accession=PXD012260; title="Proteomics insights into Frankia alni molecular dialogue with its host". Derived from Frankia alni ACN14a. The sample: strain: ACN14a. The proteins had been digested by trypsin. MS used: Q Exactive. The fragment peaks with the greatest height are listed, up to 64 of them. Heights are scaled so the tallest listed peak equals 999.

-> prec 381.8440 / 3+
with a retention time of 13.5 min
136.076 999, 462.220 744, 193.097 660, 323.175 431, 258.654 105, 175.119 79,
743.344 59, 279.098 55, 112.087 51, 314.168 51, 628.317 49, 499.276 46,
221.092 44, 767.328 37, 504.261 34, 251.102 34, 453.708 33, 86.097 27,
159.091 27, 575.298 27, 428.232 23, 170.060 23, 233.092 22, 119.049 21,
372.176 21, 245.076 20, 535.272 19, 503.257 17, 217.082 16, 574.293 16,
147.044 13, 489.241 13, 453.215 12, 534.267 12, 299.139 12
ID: GYYDEANRR
Est. probability: 0.99
Precursor error: -0.3 ppm
Share of listed intensity explained: 92%
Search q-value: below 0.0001
Protein: Small ribosomal subunit protein uS4 (rpsD, Q0RRP4)
Neutral mass: 1142.510 Da
Peaks accounted for: 112.087 -> immonium R-NH3, 136.076 -> immonium Y, 175.119 -> y(1), 193.097 -> a(2), 217.082 -> internal-DE-CO, 221.092 -> b(2), 245.076 -> internal-DE, 251.102 -> internal-YD-CO, 258.654 -> y(4)++, 279.098 -> internal-YD, 314.168 -> y(5)-H2O++, 323.175 -> y(5)++, 372.176 -> y(6)-NH3++, 428.232 -> y(3)-NH3, 453.215 -> y(7)-H2O++, 453.708 -> y(7)-NH3++, 462.220 -> y(7)++, 499.276 -> y(4)-NH3, 628.317 -> y(5)-NH3, 743.344 -> y(6)-NH3